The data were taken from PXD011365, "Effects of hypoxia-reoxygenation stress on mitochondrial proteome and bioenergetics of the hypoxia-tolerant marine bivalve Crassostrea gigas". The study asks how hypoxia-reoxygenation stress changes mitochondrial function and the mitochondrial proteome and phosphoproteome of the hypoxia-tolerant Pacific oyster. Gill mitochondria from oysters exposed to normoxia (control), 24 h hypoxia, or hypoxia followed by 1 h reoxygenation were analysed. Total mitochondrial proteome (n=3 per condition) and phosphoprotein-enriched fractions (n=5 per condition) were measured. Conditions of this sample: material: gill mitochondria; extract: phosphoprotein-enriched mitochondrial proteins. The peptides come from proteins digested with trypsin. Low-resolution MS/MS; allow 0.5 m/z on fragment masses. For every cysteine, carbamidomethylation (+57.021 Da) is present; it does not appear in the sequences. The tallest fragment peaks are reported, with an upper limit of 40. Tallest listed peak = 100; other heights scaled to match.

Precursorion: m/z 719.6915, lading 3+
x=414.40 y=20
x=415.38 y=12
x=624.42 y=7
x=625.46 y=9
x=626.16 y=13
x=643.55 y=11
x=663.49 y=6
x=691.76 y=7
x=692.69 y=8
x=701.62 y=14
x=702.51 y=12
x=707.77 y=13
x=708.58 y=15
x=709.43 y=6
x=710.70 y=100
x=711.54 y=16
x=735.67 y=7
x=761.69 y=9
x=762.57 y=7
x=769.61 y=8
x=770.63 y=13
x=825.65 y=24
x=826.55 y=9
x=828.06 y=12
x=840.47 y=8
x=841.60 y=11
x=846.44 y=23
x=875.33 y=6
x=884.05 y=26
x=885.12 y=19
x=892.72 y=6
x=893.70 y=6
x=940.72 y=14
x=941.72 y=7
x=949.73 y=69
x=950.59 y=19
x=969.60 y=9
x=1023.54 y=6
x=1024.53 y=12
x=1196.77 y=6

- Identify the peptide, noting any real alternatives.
  CVENNASPHSVSIYLIEPK [very strong]

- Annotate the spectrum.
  [(643.55, "y11(2+)"), (691.76, "y12(2+)"), (735.67, "y13(2+)"), (875.33, "y7"), (884.05, "b16-18(2+)"), (940.72, "y17-18(2+)"), (949.73, "y17(2+)")]

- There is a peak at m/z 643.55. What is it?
  m/z 643.55 is assigned as y11(2+), that is, the last 11 residues (HSVSIYLIEPK), charge 2+.